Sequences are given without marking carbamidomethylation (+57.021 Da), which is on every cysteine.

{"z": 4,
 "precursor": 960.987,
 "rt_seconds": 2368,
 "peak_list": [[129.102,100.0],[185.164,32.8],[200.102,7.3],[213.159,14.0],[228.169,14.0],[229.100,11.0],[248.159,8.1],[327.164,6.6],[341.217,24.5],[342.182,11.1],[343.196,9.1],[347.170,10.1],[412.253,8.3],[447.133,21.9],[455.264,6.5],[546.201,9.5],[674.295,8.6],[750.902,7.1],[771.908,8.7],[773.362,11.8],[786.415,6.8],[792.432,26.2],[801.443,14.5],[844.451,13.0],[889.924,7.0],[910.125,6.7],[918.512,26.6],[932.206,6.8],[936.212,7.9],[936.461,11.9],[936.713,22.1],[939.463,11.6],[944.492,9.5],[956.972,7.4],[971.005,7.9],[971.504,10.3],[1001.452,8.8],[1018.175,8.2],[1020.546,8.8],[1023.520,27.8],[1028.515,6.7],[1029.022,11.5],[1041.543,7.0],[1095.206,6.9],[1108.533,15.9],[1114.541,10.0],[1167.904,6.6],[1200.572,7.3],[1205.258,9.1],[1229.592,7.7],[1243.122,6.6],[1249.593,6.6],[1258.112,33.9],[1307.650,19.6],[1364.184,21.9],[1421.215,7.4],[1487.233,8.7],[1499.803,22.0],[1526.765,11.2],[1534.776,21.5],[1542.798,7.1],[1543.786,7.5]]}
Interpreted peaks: b2 = 228.169, internal-PMI = 342.182, b3 = 343.196, internal-DTDD = 447.133, internal-PMIL = 455.264, b6 = 674.295, b7 = 773.362, y7 = 786.415, y14^2 = 792.432, y33^4 = 936.212, y33^4 isotope = 936.461, y33^4 2nd isotope = 936.713, y17^2 = 971.005, y17^2 isotope = 971.504, b9 = 1001.452, y27^3 = 1023.520, y18^2 = 1028.515, y18^2 isotope = 1029.022, y19^2 = 1108.533, b10 = 1114.541, y32^3 = 1205.258, y21^2 = 1229.592, y22-NH3^2 = 1249.593, y22^2 = 1258.112, y23^2 = 1307.650, y24^2 = 1364.184, y27^2 = 1534.776
Hits:
#1 VKDTDDVPMILVGNKCDLEDERVVGKEQGQNLAR, probability 90%
Modified residues: only the fixed ones | Elemental formula: C160H270N48O57S2 | Calculated mass: 3839.9146 Da | Intensity explained: 45% | Cleavages seen: 15 of 33 | Measured neutral mass: 3839.919 Da | Order not fixed by the main ion series: T4-D6, P8-M9, N14-K15, L18-D20, E21-E27, Q28-R34

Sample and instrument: The sample material stems from Homo sapiens. The sample: clinical group: histologically normal; time: fetal; material: testis; extract: basic reversed-phase peptide fractionation; method: basic reversed-phase fractionation, LTQ Orbitrap Elite; fraction: 17. The peptides come from proteins digested with trypsin. The fragmentation method was HCD.